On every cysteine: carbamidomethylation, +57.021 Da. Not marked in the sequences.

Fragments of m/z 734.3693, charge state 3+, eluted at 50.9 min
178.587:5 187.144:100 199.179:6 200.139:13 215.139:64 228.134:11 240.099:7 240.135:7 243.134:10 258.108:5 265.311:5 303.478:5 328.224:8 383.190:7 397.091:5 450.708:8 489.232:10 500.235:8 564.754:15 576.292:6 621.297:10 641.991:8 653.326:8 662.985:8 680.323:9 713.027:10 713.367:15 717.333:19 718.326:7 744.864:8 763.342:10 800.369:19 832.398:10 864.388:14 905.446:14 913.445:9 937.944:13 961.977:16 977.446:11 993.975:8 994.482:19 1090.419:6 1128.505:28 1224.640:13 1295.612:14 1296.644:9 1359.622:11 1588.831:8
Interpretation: TIIEQEKPDAVIM(+15.99)GHTAM(+15.99)GK [fairly confident]
Modifications: oxidation on M13 and oxidation on M18 | Calculated mass: 2200.0868 Da | Precursor error: -0.3 ppm | Explained intensity: 51% | Cleavages seen: 5 of 19 | Precursor neutral mass: 2200.086 Da
Peak annotations:
  717.333 y7+
  977.446 y9+
  489.232 y9++
  1359.622 y13+
  680.323 y13++
  993.975 y18++
  215.139 b2+
  328.224 b3+
  1224.640 b11+
  800.369 y15-NH3++
  961.977 y18-CH4SO++
  187.144 a2+
  240.099 int EQ-H2O
  243.134 int IE
  258.108 int EQ
  383.190 int PDAV
  500.235 int IEQE

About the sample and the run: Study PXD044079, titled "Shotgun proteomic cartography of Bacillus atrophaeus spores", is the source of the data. The sample was sourced from Bacillus atrophaeus ATCC 9372. Sample details: strain: ATCC 9372; material: spores; extract: SDS-PAGE single band, trypsin digest. The digest was prepared with trypsin. Run on Q Exactive HF.